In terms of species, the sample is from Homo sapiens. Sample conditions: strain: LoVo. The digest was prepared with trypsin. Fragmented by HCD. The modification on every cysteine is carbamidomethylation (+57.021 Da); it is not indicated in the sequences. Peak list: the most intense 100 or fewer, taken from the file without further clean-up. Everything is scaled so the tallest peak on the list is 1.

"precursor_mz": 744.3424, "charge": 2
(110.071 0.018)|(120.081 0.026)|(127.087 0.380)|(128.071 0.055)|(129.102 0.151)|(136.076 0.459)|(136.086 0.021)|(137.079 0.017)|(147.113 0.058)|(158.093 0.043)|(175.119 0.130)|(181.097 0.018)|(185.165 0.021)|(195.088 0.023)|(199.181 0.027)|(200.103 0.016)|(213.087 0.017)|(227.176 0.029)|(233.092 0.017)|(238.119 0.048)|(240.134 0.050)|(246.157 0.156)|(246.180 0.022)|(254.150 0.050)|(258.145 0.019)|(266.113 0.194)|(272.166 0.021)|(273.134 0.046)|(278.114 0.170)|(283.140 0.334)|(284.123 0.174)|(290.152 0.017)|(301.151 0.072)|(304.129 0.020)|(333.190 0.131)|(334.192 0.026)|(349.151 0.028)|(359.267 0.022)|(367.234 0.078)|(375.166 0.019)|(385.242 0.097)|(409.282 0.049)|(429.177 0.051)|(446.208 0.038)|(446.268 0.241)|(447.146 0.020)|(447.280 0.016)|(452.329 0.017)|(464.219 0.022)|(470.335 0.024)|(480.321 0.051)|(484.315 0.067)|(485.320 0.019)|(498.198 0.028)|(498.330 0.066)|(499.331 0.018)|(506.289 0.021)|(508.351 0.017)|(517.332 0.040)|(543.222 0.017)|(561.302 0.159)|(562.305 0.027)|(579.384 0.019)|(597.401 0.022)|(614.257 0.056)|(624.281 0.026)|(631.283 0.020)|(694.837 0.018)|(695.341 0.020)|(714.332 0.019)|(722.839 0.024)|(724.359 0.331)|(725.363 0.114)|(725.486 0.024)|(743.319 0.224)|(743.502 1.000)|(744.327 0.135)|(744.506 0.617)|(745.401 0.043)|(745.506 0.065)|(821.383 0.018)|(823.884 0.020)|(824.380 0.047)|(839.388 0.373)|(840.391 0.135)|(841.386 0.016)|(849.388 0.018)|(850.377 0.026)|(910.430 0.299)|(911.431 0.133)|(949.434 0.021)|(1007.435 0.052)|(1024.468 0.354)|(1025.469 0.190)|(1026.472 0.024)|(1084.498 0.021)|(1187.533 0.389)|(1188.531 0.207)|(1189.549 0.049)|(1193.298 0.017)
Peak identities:
mz,ion
136.076,Imm-Y
137.079,Imm-Y iso1
158.093,y1-NH3
175.119,y1
246.157,y2
278.114,YN internal
283.140,b2-H2O
284.123,b2-NH3
301.151,b2
333.190,y3
334.192,y3 iso1
349.151,YNA internal
446.208,b3-H2O
446.268,y4
464.219,b3
561.302,y5
562.305,y5 iso1
631.283,b5-H2O
724.359,y6
725.363,y6 iso1
821.383,y7-H2O
839.388,y7
840.391,y7 iso1
910.430,y8
911.431,y8 iso1
1007.435,y9-NH3
1024.468,y9
1025.469,y9 iso1
1026.472,y9 iso2
1187.533,y10
1188.531,y10 iso1
Candidate: (+43.01)-EKYNADYDLSAR
Conf.: very strong
Modifications: carbamylation on the N-terminus | Molecular formula: C63H94N18O24 | Monoisotopic mass: 1486.6688 Da | Error: +0.9 ppm | Cleavages seen: 10 of 11 | From protein: Metaxin-1 (MTX1, Q13505) | Residues: 226-237 | Species: Homo sapiens | Residues the ladder does not order: E1-K2